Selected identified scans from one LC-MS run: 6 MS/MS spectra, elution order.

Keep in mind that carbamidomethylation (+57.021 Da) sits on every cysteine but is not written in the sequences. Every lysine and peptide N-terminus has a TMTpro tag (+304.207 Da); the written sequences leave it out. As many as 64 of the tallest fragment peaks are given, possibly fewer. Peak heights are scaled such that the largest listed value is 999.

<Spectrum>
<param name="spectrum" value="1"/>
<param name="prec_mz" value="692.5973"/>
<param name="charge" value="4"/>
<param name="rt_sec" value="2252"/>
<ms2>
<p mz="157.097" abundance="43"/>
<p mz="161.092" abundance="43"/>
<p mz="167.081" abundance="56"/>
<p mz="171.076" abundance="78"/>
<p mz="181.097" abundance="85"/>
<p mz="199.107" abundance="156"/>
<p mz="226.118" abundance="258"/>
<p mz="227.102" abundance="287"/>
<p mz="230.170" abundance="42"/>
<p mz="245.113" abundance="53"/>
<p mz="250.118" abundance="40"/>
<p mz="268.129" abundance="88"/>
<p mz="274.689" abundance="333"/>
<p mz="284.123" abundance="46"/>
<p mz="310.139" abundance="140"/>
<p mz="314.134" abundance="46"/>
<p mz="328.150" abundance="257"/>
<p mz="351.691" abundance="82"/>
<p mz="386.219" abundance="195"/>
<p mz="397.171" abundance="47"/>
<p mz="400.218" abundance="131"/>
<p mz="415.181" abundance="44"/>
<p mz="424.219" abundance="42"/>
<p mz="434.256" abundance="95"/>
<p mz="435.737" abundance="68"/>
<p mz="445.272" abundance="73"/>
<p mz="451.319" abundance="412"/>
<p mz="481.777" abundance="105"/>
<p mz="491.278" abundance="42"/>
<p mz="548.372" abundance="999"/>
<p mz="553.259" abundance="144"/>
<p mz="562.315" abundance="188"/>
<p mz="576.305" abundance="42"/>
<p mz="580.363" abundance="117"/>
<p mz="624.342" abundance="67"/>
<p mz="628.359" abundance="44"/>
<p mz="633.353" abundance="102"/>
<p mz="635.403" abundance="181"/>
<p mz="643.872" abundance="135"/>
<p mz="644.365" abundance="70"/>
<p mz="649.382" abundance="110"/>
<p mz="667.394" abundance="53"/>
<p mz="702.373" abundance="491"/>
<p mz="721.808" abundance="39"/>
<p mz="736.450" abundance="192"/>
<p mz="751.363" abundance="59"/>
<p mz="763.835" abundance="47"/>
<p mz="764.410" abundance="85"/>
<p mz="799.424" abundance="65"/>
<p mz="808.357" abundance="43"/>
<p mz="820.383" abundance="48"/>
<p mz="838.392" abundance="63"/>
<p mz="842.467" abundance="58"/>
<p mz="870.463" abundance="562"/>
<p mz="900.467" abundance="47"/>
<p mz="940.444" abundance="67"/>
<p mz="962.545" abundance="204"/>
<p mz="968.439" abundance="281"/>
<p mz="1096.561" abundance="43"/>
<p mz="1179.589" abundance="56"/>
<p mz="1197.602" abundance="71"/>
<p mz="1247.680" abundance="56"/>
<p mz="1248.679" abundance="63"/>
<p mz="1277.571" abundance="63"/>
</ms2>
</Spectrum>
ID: EGAAS(+79.97)PAPETPQPTSPETSPK (prob. 0.99)
Bond coverage: 11 of 20
Fragment annotation: y1 at 451.319; y2 at 548.372; y2(2+) at 274.689; y3 at 635.403; y4 at 736.450; y6 at 962.545; y6(2+) at 481.777; y9 at 1247.680; y9(2+) at 624.342; y14(2+) at 900.467; b1 at 434.256; b2 at 491.278; b3 at 562.315; b4 at 633.353; b7 at 968.439; b5-H3PO4 at 702.373; b6-H3PO4 at 799.424; b7-H3PO4 at 870.463; b9-H3PO4 at 1096.561; b10-H3PO4 at 1197.602; b10-H2O at 1277.571; a7 at 940.444; int TP-H2O at 181.097; int TP at 199.107; int PQ at 226.118; int PE at 227.102; int PET-H2O at 310.139; int SPE at 314.134; int PET at 328.150; int TSPE at 415.181; int TPQP at 424.219; int PETPQ at 553.259; y9 13C at 1248.679

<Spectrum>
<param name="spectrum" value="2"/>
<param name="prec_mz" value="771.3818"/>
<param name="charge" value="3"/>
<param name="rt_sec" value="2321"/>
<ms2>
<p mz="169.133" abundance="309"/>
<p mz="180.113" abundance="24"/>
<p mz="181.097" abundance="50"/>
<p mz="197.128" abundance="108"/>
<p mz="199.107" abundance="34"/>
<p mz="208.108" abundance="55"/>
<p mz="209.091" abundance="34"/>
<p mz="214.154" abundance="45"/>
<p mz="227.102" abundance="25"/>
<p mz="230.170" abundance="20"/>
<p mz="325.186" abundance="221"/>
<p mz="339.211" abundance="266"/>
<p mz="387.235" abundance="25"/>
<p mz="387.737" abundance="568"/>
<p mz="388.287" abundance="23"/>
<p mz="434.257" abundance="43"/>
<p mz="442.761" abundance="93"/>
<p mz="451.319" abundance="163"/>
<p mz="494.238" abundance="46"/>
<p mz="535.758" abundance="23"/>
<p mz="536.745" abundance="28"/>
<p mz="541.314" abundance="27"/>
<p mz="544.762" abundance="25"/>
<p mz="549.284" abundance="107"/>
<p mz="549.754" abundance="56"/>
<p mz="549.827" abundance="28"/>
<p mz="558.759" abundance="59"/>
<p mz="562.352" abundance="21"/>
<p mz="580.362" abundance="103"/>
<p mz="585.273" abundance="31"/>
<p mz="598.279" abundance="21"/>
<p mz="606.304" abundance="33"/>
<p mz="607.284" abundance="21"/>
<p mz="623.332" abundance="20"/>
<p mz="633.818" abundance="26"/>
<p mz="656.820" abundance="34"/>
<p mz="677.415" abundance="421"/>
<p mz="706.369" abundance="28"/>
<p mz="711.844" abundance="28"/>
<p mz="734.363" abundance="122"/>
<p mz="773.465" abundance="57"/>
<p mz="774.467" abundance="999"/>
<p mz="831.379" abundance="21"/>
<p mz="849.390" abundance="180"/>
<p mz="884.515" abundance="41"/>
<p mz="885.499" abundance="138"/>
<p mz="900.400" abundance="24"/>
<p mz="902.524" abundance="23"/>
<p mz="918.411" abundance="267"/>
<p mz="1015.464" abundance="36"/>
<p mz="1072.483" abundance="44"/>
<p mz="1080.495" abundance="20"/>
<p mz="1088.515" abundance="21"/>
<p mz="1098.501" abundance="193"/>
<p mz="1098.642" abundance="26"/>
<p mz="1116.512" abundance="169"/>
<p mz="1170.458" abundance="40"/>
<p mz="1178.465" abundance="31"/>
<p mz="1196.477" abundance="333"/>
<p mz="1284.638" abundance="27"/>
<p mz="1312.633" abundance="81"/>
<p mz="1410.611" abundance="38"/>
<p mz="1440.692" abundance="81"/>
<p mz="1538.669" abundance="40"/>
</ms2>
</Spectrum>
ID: EDGQDS(+79.97)PTPVQPPEK (prob. 0.95)
Bond coverage: 11 of 14
Fragment annotation: y1 at 451.319; y2 at 580.362; y3 at 677.415; y3(2+) at 339.211; y4 at 774.467; y4(2+) at 387.737; y5 at 902.524; y7 at 1098.642; y7(2+) at 549.827; b1 at 434.257; b2 at 549.284; b3 at 606.304; b4 at 734.363; b5 at 849.390; b10 at 1410.611; b11 at 1538.669; y2-H2O at 562.352; y5-H2O at 884.515; y5-NH3 at 885.499; y5-H2O(2+) at 442.761; y7-NH3(2+) at 541.314; b5-H2O at 831.379; b6-H3PO4 at 918.411; b7-H3PO4 at 1015.464; b8-H3PO4 at 1116.512; b8-H2O at 1196.477; b10-H3PO4 at 1312.633; b11-H3PO4 at 1440.692; a4 at 706.369; int PV-CO at 169.133; int PT-H2O at 181.097; int PV at 197.128; int PT at 199.107; int PE-H2O at 209.091; int PE at 227.102; int PVQ at 325.186

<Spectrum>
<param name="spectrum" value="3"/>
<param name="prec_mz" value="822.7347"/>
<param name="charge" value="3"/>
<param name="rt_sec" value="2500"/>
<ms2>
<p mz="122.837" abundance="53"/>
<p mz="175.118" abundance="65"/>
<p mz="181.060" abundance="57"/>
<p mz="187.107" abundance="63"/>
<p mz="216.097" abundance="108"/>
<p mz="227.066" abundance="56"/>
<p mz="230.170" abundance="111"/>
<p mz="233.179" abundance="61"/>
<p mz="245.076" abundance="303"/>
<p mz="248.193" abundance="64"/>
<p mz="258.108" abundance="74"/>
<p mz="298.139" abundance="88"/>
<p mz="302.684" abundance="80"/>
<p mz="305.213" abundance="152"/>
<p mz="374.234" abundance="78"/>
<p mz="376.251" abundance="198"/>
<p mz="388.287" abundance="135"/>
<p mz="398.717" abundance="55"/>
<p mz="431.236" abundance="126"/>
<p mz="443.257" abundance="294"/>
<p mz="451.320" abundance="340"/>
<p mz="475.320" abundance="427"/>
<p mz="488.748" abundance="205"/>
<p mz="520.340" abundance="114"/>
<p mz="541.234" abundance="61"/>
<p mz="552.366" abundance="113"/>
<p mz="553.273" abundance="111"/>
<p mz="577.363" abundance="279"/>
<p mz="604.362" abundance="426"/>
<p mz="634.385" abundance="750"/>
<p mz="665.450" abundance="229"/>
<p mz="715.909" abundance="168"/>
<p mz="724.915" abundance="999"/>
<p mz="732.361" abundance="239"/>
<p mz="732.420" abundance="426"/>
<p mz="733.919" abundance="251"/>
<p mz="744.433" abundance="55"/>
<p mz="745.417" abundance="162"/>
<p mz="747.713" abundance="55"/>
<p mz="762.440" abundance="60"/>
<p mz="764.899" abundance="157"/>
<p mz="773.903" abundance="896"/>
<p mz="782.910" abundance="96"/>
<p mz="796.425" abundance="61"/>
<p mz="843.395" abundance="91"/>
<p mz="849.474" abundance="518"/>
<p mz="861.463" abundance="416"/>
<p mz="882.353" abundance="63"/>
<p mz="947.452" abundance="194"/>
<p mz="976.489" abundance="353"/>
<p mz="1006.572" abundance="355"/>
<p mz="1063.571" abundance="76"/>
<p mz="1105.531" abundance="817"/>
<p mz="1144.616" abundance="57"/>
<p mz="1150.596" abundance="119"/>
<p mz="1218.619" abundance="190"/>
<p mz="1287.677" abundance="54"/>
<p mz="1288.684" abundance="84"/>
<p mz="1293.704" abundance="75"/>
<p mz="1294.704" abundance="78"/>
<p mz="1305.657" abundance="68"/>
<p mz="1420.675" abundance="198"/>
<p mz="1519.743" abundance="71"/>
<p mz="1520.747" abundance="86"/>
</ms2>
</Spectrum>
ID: AVEQEDELSDVSQGGS(+79.97)K (prob. 0.99)
Bond coverage: 13 of 16
Fragment annotation: y1 at 451.320; y4 at 732.361; y6 at 947.452; b1 at 376.251; b2 at 475.320; b3 at 604.362; b4 at 732.420; b5 at 861.463; b6 at 976.489; b7 at 1105.531; b8 at 1218.619; b9 at 1305.657; b10 at 1420.675; b11 at 1519.743; y2-H3PO4 at 520.340; y3-H3PO4 at 577.363; y4-H3PO4 at 634.385; y5-H3PO4 at 762.440; y5-NH3 at 843.395; y6-H3PO4 at 849.474; y8-H3PO4 at 1063.571; y9-H3PO4 at 1150.596; int VS at 187.107; int SQ at 216.097; int ED-H2O at 227.066; int ED at 245.076; int EQ at 258.108; whole tag at 305.213; b11 13C at 1520.747

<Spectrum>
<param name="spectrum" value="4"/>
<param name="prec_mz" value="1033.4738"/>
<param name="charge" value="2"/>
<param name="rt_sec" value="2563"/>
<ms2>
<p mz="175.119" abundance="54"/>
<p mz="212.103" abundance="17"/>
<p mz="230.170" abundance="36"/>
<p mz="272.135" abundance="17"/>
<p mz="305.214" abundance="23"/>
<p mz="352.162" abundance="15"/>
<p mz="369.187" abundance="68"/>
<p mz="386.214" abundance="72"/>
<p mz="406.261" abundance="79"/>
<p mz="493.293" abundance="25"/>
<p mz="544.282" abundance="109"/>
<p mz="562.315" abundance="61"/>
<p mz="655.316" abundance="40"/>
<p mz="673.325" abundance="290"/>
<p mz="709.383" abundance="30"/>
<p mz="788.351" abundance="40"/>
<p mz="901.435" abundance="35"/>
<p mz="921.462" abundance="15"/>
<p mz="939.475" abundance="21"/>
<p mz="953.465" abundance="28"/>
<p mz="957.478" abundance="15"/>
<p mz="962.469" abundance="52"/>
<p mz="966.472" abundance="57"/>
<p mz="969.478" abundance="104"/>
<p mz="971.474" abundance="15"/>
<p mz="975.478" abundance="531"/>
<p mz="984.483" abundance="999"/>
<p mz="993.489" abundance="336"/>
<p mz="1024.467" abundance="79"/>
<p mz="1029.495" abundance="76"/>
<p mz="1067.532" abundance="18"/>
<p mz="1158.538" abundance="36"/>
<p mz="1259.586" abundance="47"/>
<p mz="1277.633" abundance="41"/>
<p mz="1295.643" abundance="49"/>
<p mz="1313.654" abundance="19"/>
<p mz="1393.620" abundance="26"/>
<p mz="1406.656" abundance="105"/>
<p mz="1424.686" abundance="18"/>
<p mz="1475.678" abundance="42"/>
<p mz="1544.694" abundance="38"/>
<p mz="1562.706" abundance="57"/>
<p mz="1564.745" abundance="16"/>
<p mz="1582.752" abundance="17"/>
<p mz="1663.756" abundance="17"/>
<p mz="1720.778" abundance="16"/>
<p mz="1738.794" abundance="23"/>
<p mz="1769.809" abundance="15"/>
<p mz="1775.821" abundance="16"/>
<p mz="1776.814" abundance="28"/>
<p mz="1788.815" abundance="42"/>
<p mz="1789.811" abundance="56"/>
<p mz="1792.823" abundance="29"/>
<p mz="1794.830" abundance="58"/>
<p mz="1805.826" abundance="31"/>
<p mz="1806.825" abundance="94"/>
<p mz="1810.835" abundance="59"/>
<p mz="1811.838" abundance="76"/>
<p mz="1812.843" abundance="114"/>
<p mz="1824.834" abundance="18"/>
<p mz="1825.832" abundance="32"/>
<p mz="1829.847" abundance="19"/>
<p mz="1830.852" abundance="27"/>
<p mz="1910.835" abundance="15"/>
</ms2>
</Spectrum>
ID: TSS(+79.97)FTEQLDEGTPNR (prob. 0.99)
Bond coverage: 12 of 14
Fragment annotation: y1 at 175.119; y3 at 386.214; y5 at 544.282; y6 at 673.325; y7 at 788.351; y8 at 901.435; y9 at 1029.495; y10 at 1158.538; y11 at 1259.586; y12 at 1406.656; b1 at 406.261; b2 at 493.293; b9 at 1393.620; y2-NH3 at 272.135; y3-NH3 at 369.187; y6-H2O at 655.316; y13-H3PO4 at 1475.678; y14-H3PO4 at 1562.706; b3-H3PO4 at 562.315; b4-H3PO4 at 709.383; b6-H3PO4 at 939.475; b7-H3PO4 at 1067.532; b9-H3PO4 at 1295.643; b10-H3PO4 at 1424.686; b12-H3PO4 at 1582.752; precursor-H3PO4(2+) at 984.483; precursor-H2O(2+) at 1024.467; int PN at 212.103; whole tag at 305.214

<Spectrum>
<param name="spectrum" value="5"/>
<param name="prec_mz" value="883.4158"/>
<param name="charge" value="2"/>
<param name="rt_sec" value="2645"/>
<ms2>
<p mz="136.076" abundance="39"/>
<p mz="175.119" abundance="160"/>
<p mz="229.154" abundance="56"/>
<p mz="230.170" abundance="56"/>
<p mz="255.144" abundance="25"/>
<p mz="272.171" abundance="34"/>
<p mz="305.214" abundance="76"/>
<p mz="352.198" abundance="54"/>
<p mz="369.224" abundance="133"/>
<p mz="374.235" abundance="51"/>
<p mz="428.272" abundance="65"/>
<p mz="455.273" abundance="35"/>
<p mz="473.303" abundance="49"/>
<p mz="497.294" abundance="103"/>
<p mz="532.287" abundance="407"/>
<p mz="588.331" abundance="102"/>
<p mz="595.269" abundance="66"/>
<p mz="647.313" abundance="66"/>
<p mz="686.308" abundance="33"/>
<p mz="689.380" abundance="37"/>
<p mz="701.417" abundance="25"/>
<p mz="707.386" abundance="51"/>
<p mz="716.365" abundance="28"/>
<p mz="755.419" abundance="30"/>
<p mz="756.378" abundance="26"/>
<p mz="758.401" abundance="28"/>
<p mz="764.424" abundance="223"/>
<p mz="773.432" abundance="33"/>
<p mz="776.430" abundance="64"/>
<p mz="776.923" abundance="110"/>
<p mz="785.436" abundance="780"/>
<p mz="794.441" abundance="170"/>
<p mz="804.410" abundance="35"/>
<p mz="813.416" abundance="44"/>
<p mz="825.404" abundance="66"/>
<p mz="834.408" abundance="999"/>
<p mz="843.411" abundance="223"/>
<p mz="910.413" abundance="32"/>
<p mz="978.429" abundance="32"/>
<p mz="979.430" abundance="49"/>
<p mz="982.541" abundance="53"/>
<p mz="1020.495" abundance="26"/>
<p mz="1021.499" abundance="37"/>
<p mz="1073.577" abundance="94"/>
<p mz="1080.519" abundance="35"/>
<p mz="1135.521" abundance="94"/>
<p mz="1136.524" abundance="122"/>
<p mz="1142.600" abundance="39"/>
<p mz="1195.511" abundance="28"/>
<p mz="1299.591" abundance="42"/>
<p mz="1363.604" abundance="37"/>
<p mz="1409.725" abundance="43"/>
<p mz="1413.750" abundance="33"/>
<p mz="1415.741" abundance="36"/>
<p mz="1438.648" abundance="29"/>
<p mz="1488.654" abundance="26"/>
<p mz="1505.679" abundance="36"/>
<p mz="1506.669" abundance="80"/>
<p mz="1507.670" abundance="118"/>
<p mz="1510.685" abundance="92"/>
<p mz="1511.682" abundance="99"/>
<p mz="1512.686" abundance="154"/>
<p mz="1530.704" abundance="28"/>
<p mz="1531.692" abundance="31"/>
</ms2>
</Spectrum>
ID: S(+79.97)VDISLGDS(+79.97)PRR (prob. 0.90)
Bond coverage: 4 of 11
Fragment annotation: y1 at 175.119; y3 at 428.272; y4 at 595.269; y9 at 1080.519; b3 at 686.308; y4-H3PO4 at 497.294; y9-H3PO4 at 982.541; b2-H3PO4 at 473.303; b3-H3PO4 at 588.331; b4-H3PO4 at 701.417; b8-H3PO4 at 1073.577; whole tag at 305.214

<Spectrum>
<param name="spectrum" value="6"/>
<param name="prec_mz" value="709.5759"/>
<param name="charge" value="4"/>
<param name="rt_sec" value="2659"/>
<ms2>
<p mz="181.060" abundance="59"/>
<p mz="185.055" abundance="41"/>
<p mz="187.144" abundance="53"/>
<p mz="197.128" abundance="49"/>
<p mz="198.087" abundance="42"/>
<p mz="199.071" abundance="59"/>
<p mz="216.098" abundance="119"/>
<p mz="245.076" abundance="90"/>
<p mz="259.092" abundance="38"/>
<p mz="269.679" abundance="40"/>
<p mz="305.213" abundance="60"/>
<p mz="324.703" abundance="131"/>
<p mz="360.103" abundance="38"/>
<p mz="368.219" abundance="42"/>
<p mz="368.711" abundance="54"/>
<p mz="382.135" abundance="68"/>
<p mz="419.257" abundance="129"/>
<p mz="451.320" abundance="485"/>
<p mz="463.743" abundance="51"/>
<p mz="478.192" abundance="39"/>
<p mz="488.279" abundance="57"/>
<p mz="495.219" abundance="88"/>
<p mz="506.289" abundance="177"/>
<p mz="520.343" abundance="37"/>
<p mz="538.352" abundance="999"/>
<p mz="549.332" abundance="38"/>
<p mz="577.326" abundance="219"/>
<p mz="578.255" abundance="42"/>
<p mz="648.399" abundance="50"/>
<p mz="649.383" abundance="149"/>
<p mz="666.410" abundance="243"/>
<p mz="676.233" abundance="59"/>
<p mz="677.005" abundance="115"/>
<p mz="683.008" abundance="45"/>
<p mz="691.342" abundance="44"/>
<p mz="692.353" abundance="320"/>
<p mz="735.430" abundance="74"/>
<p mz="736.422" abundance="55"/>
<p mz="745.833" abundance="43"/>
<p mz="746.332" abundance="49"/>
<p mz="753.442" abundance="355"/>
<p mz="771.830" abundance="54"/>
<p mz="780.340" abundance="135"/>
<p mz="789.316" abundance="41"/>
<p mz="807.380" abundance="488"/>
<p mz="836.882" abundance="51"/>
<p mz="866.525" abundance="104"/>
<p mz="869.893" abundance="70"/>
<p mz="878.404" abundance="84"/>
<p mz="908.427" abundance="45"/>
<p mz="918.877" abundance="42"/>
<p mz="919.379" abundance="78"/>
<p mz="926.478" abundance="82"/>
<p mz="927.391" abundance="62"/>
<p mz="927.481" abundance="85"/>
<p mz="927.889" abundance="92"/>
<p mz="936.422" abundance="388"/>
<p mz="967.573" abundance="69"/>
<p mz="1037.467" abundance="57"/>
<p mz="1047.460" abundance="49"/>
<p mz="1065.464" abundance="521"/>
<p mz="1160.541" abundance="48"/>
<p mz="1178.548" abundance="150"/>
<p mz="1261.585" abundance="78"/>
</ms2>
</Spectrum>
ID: NSADDEELT(+79.97)NDS(+79.97)LTLSQSK (prob. 0.95)
Bond coverage: 14 of 18
Fragment annotation: y1 at 451.320; y2 at 538.352; y2(2+) at 269.679; y3 at 666.410; y4 at 753.442; y5 at 866.525; y6 at 967.573; b1 at 419.257; b2 at 506.289; b3 at 577.326; b4 at 692.353; b5 at 807.380; b6 at 936.422; b7 at 1065.464; b8 at 1178.548; y2-H2O at 520.343; y3-H2O at 648.399; y3-NH3 at 649.383; y3-H2O(2+) at 324.703; y4-H2O at 735.430; y4-NH3 at 736.422; y4-H2O(2+) at 368.219; y4-NH3(2+) at 368.711; b2-H2O at 488.279; b7-H2O at 1047.460; b8-H2O at 1160.541; b9-H3PO4 at 1261.585; a3 at 549.332; a6 at 908.427; a7 at 1037.467; int SQ-H2O at 198.087; int SQ at 216.098; int DE at 245.076; int EE at 259.092; int DDE at 360.103; int S(+79.97)LT at 382.135; int S(+79.97)LTL at 495.219; whole tag at 305.213

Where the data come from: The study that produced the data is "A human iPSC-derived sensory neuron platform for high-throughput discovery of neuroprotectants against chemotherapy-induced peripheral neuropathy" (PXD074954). The sample under study is from Homo sapiens. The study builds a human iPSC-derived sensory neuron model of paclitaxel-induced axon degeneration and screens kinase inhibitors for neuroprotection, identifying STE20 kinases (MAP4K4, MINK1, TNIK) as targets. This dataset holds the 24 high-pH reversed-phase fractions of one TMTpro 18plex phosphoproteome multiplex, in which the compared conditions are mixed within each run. Conditions of this sample: run type: fraction series; extract: Fe-NTA phosphopeptide enrichment; fraction: 7. The protease used was trypsin. Peptides were fragmented with HCD and the spectra were recorded on Orbitrap Ascend.